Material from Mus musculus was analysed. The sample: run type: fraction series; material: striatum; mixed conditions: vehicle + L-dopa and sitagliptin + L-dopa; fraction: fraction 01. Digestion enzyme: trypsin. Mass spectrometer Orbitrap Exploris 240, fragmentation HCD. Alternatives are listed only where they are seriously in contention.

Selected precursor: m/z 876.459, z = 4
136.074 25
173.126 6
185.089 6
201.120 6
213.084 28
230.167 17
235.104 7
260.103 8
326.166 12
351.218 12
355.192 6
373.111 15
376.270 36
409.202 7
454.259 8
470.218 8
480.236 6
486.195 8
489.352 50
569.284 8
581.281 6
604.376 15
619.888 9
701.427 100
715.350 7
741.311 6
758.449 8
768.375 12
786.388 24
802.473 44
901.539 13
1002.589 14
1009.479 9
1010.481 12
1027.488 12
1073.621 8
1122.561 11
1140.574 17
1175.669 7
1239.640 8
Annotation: 376.270 = y(1), 489.352 = y(2), 604.376 = y(3), 701.427 = y(4), 351.218 = y(4)²⁺, 802.473 = y(5), 901.539 = y(6), 1002.589 = y(7), 1073.621 = y(8), 715.350 = b(7), 786.388 = b(8), 1027.488 = b(11), 1140.574 = b(12), 1239.640 = b(13), 470.218 = b(5)-H2O, 569.284 = b(6)-H2O, 768.375 = b(8)-H2O, 1009.479 = b(11)-H2O, 1122.561 = b(12)-H2O, 173.126 = TV-CO internal, 185.089 = PD-CO internal, 201.120 = TV internal, 213.084 = PD internal, 235.104 = AY internal, 260.103 = VC[Carbamidomethyl] internal, 326.166 = PDI internal, 355.192 = PGSL internal, 373.111 = C[Carbamidomethyl]PD internal, 454.259 = PGSLV internal, 486.195 = C[Carbamidomethyl]PDI internal, 136.074 = Y immonium, 230.167 = tag ion
Potential peptides:
  VGTETVQAPGSLVISAYAVC[Carbamidomethyl]PDITATVTPDLK[TMT6plex], 90%
Elemental formula: C152[13C]4H257N36[15N]O51S; Intensity explained: 90%; Backbone bonds with an ion: 13 of 31; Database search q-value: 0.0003; From protein: Phosphoribosylformylglycinamidine synthase (Pfas, Q5SUR0); Protein positions: 811-842; Residues the ladder does not order: V1-Q7, P9-S11, I14-T24